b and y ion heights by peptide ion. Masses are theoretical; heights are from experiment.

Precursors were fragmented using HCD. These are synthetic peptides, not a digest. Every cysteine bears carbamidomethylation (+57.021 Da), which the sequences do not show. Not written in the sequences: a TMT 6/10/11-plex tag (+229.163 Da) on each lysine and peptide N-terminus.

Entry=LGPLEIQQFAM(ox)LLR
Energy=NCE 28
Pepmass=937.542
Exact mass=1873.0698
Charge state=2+
#	m/z	Abund	annotation
1	175.119	40	y1
2	288.203	7	y2
3	343.254	100	b1
4	400.276	54	b2
5	401.287	12	y3
6	497.328	2	b3
7	548.323	3	y4
8	610.413	14	b4
9	619.360	6	y5
10	737.908	5	y12 2+
11	739.455	28	b5
12	766.428	10	y6
13	852.539	14	b6
14	894.487	6	y7
15	980.598	7	b7
16	1022.545	4	y8
17	1108.656	4	b8
18	1135.629	4	y9
19	1255.725	2	b9
20	1264.672	2	y10
21	1326.762	2	b10
22	1474.809	2	y12
23	1531.830	2	y13
END

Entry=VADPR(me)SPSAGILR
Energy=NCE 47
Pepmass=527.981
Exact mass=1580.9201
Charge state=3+
#	m/z	Abund	annotation
1	175.119	52	y1
2	288.203	4	y2
3	329.239	36	b1
4	357.219	3	y7 2+
5	400.276	33	b2
6	401.287	7	y3
7	458.309	5	y4
8	485.793	2	y9 2+
9	515.303	100	b3
10	529.346	6	y5
11	534.320	37	y10 2+
12	616.378	8	y6
13	713.430	24	y7
14	800.462	20	y8
END

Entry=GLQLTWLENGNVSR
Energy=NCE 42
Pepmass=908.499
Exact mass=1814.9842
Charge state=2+
#	m/z	Abund	annotation
1	175.119	46	y1
2	262.151	18	y2
3	287.192	84	b1
4	361.219	8	y3
5	400.276	69	b2
6	475.262	6	y4
7	528.334	100	b3
8	532.284	14	y5
9	641.418	41	b4
10	646.327	36	y6
11	742.466	48	b5
12	775.369	9	y7
13	888.453	10	y8
14	928.545	15	b6
15	1041.629	5	b7
16	1074.533	10	y9
17	1170.672	4	b8
18	1175.580	11	y10
19	1288.664	6	y11
20	1416.723	3	y12
21	1529.807	1	y13
22	1641.880	2	b13
END

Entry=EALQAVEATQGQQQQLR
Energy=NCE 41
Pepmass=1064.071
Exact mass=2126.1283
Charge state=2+
#	m/z	Abund	annotation
1	175.119	27	y1
2	288.203	5	y2
3	359.213	100	b1
4	416.262	4	y3
5	430.250	85	b2
6	543.334	45	b3
7	544.320	8	y4
8	671.393	51	b4
9	742.430	35	b5
10	800.437	1	y6
11	841.498	12	b6
12	857.459	4	y7
13	970.541	9	b7
14	985.517	3	y8
15	1041.578	3	b8
16	1086.565	2	y9
17	1157.602	7	y10
18	1286.645	3	y11
19	1385.713	2	y12
20	1456.750	3	y13
21	1584.809	1	y14
22	1768.930	1	y16
END

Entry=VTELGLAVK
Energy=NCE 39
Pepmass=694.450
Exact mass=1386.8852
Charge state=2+
#	m/z	Abund	annotation
1	329.239	83	b1
2	330.236	7	y4 2+
3	376.276	100	y1
4	430.286	25	b2
5	475.344	39	y2
6	530.334	1	y8 2+
7	546.381	41	y3
8	559.329	62	b3
9	659.465	12	y4
10	672.413	30	b4
11	716.487	35	y5
12	729.434	33	b5
13	829.571	17	y6
14	842.518	24	b6
15	913.556	24	b7
16	958.613	7	y7
17	1012.624	10	b8
18	1059.661	19	y8
END

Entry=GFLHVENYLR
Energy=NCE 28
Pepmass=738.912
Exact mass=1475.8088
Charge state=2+
#	m/z	Abund	annotation
1	175.119	95	y1
2	287.192	35	b1
3	288.203	53	y2
4	434.260	56	b2
5	456.761	19	b6 2+
6	513.782	51	b7 2+
7	547.344	71	b3
8	565.309	100	y4
9	595.314	86	b8 2+
10	595.819	38	y9 2+
11	651.856	31	b9 2+
12	684.403	74	b4
13	694.352	45	y5
14	783.471	52	b5
15	793.420	43	y6
16	912.514	72	b6
17	930.479	89	y7
18	1026.557	26	b7
19	1043.563	40	y8
20	1189.620	33	b8
21	1190.632	29	y9
22	1302.704	43	b9
END

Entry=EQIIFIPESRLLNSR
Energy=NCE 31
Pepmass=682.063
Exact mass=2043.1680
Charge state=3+
#	m/z	Abund	annotation
1	423.251	100	y7 2+
2	600.355	20	b3
3	713.440	40	b4
4	860.508	40	b5
5	973.592	20	b6
END

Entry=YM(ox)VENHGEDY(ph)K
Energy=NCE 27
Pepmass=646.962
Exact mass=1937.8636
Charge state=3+
#	m/z	Abund	annotation
1	367.670	7	y3 2+
2	376.276	14	y1
3	393.234	5	b1
4	460.702	31	y5 2+
5	510.245	95	b6 2+
6	529.231	72	y6 2+
7	538.755	69	b7 2+
8	540.269	5	b2
9	586.253	100	y7 2+
10	603.277	95	b8 2+
11	619.305	69	y2
12	639.337	8	b3
13	650.774	6	y8 2+
14	660.790	94	b9 2+
15	700.308	5	y9 2+
16	734.332	57	y3
17	768.380	33	b4
18	773.826	6	y10 2+
19	782.305	10	b10 2+
20	863.375	11	y4
21	882.423	42	b5
22	920.396	80	y5
23	1019.482	10	b6
END